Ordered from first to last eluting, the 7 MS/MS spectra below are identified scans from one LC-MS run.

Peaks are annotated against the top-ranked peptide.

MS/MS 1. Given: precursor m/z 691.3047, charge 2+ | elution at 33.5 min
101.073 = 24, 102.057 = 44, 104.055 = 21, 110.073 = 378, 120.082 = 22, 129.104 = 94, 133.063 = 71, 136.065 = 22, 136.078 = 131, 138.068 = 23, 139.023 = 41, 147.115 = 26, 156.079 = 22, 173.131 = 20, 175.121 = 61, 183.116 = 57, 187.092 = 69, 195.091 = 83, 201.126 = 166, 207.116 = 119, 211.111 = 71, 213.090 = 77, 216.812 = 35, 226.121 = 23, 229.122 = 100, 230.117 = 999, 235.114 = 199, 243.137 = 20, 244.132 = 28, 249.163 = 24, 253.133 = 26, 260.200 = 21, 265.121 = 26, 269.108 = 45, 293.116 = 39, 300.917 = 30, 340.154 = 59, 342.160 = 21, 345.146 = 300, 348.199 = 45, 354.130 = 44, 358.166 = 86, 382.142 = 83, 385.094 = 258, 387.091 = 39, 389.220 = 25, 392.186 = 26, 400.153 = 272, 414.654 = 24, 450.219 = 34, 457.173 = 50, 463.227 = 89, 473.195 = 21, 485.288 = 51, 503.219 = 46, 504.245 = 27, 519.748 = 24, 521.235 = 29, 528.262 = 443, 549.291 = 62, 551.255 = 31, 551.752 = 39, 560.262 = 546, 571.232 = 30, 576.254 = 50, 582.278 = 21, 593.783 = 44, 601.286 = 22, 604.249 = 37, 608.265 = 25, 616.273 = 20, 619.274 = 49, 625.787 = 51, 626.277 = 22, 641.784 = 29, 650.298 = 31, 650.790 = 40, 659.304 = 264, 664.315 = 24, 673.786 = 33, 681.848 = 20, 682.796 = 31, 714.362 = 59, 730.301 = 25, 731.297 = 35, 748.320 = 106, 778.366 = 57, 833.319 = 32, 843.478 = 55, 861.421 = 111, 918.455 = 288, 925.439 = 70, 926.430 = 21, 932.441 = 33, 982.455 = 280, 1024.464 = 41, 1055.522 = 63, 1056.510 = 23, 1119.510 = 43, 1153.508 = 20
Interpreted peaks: immonium Q (101.07), immonium M (104.06), immonium H (110.07), immonium F (120.08), y1 (175.12), int. HGF (342.16), b3-H2O (382.14), b3 (400.15), y3 (450.22), b4 (457.17), y7++ (463.23), y4-CH4SO (485.29), y9-CH4SO++ (528.26), y4 (549.29), y9-H2O++ (551.26), y9-NH3++ (551.75), y9++ (560.26), a5 (576.25), y10-CH4SO++ (593.78), b5 (604.25), y10++ (625.79), p-CH4SO++ (659.30), y5 (664.32), p-NH3++ (682.80), y6-CH4SO (714.36), y6 (778.37), b7 (833.32), y8-CH4SO (918.46), y7 (925.44), y8 (982.46), y9-CH4SO (1055.52), y9 (1119.51)
Potential peptides: {"MMHGFNDVQM[+15.9949]R": 0.99}

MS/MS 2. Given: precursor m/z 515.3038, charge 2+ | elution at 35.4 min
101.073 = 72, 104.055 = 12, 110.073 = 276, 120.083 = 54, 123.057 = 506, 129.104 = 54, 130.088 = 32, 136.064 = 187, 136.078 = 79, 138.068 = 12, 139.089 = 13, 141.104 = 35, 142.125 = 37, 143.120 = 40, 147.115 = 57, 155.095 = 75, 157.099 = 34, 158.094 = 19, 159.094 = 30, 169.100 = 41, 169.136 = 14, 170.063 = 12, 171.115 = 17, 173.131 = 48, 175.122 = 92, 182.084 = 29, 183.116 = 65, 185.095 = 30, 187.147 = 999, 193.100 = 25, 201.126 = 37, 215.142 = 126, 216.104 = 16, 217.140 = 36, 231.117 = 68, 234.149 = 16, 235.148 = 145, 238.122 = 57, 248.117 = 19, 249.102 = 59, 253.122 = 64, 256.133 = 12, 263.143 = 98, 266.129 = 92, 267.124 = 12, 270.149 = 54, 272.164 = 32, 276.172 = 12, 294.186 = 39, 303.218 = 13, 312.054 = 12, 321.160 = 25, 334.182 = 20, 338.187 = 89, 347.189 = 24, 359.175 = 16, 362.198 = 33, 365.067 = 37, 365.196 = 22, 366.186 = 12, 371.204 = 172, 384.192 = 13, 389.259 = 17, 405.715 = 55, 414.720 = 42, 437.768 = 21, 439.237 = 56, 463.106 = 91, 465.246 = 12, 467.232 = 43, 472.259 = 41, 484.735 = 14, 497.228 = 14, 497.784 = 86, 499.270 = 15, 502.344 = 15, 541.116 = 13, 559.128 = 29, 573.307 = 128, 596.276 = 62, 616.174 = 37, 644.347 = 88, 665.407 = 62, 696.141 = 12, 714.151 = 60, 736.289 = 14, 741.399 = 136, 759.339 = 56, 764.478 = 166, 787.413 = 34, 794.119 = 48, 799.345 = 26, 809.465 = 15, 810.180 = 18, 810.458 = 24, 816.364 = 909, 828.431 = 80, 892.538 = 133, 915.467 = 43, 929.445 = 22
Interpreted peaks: immonium Q (101.07), immonium H (110.07), immonium Y (136.08), y1-NH3 (158.09), y1 (175.12), b2-H2O (248.12), b2-NH3 (249.10), b2 (266.13), y2 (276.17), b3-H2O (347.19), b3 (365.20), y3 (389.26), y7-H2O++ (437.77), y4 (502.34), y5 (665.41), y6 (764.48), y7 (892.54)
Potential peptides: {"HQVYILTR": 0.99}
Apparently also in the isolation window: TIGYEEYR (2+, m/z 515.75): b2 (215.14), b3 (272.16), y2 (338.19), y3 (467.23), y4 (596.28), y5 (759.34), y6 (816.36), y7 (929.45)

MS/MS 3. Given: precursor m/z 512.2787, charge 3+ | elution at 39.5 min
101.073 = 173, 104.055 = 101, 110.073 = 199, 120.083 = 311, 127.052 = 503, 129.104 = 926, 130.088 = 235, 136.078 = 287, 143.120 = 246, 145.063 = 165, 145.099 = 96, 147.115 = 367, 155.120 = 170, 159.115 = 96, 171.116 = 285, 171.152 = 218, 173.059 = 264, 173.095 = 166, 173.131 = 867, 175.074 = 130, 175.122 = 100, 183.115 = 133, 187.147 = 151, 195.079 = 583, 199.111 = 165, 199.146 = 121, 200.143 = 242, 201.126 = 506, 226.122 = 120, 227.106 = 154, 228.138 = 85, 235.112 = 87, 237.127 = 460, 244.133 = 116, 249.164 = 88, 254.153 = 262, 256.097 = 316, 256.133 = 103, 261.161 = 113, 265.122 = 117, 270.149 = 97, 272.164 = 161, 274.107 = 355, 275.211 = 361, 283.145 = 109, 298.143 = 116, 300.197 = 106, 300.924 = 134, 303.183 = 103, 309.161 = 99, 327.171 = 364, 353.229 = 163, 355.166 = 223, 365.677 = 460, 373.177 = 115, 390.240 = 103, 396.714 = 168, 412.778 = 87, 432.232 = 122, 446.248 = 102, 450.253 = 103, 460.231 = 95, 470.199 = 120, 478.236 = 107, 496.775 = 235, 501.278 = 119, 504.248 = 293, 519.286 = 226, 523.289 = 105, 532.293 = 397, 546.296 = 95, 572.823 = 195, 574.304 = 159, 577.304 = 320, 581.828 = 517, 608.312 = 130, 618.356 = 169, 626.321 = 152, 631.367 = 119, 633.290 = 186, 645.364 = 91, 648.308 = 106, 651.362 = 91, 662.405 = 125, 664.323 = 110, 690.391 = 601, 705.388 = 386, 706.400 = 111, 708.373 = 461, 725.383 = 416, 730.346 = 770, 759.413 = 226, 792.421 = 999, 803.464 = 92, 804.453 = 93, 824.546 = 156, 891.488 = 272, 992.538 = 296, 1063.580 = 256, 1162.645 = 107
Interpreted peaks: y1-H2O (129.10), y1-NH3 (130.09), a2 (145.06), y1 (147.12), b2 (173.06), int. VAT-H2O (254.15), b3-H2O (256.10), int. VAT (272.16), b3 (274.11), y2 (275.21), int. TVV (300.20), b4-H2O (355.17), b4 (373.18), y3 (390.24), y7++ (396.71), y8++ (446.25), y9++ (496.78), y4-H2O (501.28), y4 (519.29), y10-H2O++ (523.29), y10++ (532.29), y11-H2O++ (572.82), y11++ (581.83), y5 (618.36), b7-H2O (626.32), y12++ (631.37), y6 (705.39), y7 (792.42), y8 (891.49), y9 (992.54), y10 (1063.58), y11 (1162.65)
Potential peptides: {"GDTVVATVSSVEDKK": 0.99}
Apparently also in the isolation window: KYADVIIPEGGENK (3+, m/z 511.61): y2 (261.16), b4 (478.24), y5 (504.25), b5 (577.30), y6 (633.29), b6 (690.39), y7 (730.35)

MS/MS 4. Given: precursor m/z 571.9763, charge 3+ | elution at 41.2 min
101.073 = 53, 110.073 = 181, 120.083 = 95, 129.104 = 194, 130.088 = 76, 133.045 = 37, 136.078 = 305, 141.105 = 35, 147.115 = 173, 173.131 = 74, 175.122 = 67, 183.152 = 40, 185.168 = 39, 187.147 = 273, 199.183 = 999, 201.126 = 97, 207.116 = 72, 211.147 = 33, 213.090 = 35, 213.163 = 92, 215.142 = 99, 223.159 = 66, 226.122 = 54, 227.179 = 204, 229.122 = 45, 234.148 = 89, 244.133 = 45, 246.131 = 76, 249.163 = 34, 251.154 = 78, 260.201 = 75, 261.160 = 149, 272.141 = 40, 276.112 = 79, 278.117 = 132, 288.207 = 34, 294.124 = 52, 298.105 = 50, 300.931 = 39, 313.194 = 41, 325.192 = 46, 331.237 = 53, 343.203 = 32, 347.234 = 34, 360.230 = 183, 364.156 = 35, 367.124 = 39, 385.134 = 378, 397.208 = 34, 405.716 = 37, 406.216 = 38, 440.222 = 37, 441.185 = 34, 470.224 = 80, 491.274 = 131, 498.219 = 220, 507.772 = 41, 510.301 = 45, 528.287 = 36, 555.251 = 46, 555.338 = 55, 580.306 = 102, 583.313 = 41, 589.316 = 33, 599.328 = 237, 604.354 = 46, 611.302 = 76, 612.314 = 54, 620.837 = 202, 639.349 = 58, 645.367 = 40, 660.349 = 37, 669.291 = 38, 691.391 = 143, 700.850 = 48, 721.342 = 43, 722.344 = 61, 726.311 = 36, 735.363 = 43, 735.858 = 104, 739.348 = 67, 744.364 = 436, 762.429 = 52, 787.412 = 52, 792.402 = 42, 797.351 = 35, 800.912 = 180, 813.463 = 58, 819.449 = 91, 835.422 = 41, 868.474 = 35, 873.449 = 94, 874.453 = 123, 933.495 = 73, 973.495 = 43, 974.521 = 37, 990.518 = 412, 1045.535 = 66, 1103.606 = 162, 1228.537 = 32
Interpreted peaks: immonium H (110.07), y1-H2O (129.10), y1-NH3 (130.09), immonium C(cam) (133.05), y1 (147.12), int. IS-CO (173.13), a2 (199.18), int. IS (201.13), int. HI-CO (223.16), b2 (227.18), int. HI (251.15), y2 (260.20), y3 (331.24), int. SC[+57.0215]H-H2O (367.12), int. SC[+57.0215]H (385.13), y4 (491.27), int. ISC[+57.0215]H (498.22), a5 (583.31), y5 (604.35), b5 (611.30), b12++ (612.31), y12++ (620.84), y6 (691.39), y13++ (700.85), y14-H2O++ (735.36), y14-NH3++ (735.86), y14++ (744.36), y7 (762.43), y15-NH3++ (792.40), y15++ (800.91), y8 (819.45), y9 (933.50), y10-NH3 (973.50), y10 (990.52), y11 (1103.61)
Potential peptides: {"IISC[+57.0215]HIGNGASIC[+57.0215]AIK": 0.90}
Apparently also in the isolation window: VETHGQSVSFEYISK (3+, m/z 570.96): b2 (229.12), y2 (234.15), y3 (347.23), y4 (510.30), b7 (739.35), y7 (873.45)

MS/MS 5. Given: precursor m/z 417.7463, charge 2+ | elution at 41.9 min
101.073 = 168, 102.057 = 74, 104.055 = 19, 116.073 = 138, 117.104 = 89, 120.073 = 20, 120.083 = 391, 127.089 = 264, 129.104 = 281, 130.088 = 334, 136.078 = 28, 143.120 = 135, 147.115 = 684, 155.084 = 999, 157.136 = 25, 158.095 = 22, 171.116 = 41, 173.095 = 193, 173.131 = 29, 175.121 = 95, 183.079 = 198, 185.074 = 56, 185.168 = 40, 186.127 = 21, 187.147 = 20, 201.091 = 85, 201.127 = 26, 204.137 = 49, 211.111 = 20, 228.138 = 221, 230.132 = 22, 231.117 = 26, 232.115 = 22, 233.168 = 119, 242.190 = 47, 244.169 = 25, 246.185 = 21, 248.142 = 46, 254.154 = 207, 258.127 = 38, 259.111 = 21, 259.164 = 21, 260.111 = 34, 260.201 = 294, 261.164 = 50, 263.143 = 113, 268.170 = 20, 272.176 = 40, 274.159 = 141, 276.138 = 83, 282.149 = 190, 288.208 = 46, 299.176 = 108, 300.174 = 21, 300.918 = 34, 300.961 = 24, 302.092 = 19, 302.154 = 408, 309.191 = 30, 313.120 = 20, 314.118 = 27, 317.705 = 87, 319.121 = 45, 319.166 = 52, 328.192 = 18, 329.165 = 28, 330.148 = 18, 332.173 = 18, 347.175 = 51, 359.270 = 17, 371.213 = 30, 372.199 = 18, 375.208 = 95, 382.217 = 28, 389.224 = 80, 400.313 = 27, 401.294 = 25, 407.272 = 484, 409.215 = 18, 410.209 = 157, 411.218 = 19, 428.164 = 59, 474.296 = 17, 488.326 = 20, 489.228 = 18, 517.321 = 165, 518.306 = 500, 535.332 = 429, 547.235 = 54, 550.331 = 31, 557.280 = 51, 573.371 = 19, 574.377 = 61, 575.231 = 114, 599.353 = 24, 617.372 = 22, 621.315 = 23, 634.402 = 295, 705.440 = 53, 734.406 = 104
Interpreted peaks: immonium Q (101.07), a1 (102.06), immonium F (120.08), y1-H2O (129.10), y1-NH3 (130.09), int. AV-CO (143.12), y1 (147.12), int. AV (171.12), a2 (173.10), b2-H2O (183.08), b2 (201.09), int. VQ (228.14), int. FL-CO (233.17), y2-H2O (242.19), int. QF-CO (248.14), y2 (260.20), int. FL (261.16), y4++ (268.17), int. QF (276.14), b3-H2O (282.15), int. AVQ (299.18), y5-NH3++ (309.19), y5++ (317.71), int. VQF (375.21), int. QFL (389.22), y3 (407.27), b4-H2O (410.21), y4-H2O (517.32), y4-NH3 (518.31), y4 (535.33), b5-H2O (557.28), y5-NH3 (617.37), y5 (634.40), y6 (705.44)
Potential peptides: {"EAVQFLK": 0.99}

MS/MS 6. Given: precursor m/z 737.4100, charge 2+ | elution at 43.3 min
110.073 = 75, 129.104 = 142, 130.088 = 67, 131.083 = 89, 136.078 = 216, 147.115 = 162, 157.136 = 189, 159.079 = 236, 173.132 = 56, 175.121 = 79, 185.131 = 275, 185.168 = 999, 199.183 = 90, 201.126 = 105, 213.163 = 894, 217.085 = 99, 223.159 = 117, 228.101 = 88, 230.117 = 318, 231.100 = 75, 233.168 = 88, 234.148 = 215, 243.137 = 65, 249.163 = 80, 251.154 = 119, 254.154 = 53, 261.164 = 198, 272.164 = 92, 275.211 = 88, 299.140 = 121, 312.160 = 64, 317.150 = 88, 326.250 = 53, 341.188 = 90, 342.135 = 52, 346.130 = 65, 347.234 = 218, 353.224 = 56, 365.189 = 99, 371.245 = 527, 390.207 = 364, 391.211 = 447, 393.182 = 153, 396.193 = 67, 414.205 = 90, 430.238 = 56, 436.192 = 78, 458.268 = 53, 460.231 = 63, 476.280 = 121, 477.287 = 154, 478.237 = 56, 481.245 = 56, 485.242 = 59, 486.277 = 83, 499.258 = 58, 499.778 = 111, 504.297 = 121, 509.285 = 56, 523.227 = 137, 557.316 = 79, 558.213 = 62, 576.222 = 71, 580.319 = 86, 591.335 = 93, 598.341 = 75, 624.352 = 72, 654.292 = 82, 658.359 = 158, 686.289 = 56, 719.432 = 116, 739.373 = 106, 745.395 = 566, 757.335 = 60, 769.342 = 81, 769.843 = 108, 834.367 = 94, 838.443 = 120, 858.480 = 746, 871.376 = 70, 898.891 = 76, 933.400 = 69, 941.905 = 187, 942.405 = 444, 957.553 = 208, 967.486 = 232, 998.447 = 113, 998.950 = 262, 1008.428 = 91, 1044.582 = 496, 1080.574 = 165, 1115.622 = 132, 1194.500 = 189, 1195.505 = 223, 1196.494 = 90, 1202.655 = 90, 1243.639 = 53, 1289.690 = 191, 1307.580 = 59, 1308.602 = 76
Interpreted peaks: a2 (157.14), y1 (175.12), b2 (185.13), b3-H2O (254.15), b3 (272.16), int. DPV (312.16), int. ASSA (317.15), b4-H2O (341.19), y3 (371.25), b5 (430.24), y4 (486.28), b6-H2O (499.26), y5 (557.32), y6 (658.36), y7 (745.40), y8 (858.48), y9 (957.55), y10 (1044.58), y11 (1115.62), y12 (1202.66), y13 (1289.69)
Potential peptides: {"IASSASVISTADPVR": 0.99}
Apparently also in the isolation window: VLISEETEIGEHNAYSC[+57.0215]EK (3+, m/z 736.69): y1 (147.12), b2 (213.16), b3 (326.25), y3 (436.19), y4 (523.23), y5 (686.29), y6 (757.34), y7 (871.38), y8 (1008.43), y10 (1194.50), y11 (1307.58)

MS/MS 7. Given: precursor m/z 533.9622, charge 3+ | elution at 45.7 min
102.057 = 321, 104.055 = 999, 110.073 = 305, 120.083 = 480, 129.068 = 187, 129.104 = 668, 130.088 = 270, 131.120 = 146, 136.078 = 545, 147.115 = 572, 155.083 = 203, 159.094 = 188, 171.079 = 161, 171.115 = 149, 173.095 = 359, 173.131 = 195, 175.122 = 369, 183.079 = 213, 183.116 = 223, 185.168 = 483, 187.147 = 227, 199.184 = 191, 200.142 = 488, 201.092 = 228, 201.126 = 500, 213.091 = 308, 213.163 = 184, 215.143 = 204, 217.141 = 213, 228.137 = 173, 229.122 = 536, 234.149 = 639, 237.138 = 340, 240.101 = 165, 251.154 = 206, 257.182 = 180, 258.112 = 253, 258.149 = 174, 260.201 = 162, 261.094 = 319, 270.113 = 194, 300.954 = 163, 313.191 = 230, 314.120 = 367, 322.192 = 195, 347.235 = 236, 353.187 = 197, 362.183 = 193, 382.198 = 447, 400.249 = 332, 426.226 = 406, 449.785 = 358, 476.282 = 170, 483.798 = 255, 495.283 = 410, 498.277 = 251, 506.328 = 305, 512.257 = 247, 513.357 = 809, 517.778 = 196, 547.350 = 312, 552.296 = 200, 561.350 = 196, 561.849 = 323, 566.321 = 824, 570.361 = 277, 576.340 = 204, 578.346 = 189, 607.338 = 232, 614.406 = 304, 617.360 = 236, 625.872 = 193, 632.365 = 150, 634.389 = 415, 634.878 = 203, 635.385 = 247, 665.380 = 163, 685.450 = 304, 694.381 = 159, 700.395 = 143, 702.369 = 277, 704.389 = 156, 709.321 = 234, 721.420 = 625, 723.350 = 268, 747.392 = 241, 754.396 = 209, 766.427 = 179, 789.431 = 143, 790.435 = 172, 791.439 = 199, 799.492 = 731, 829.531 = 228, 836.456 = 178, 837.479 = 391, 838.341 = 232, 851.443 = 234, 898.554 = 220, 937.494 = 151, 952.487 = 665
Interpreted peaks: a1 (102.06), immonium M (104.06), a2 (173.10), y1 (175.12), b2-H2O (183.08), y3-NH3++ (200.14), b2 (201.09), y4++ (257.18), b3-H2O (314.12), y7++ (400.25), y8++ (449.79), y9++ (506.33), y4 (513.36), y10-H2O++ (561.35), y10-NH3++ (561.85), y10++ (570.36), y5 (614.41), y11-H2O++ (625.87), y11++ (634.88), y11++ 13C (635.39), y6 (685.45), y12++ (700.40), b13-H2O++ (704.39), y7 (799.49), y8 (898.55)
Potential peptides: {"EAMEQLVNATPLKR": 0.99}

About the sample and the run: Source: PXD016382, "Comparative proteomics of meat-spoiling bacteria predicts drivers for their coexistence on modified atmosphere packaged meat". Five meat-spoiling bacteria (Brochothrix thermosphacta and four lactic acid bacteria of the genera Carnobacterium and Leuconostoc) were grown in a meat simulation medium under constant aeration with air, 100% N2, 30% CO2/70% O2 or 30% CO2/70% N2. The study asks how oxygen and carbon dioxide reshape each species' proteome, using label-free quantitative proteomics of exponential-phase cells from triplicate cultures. Sample conditions: material: bacterial cells; medium: meat simulation medium; time: exponential growth phase. The peptides come from proteins digested with trypsin. Instrument: Q Exactive HF-X; fragmentation: HCD.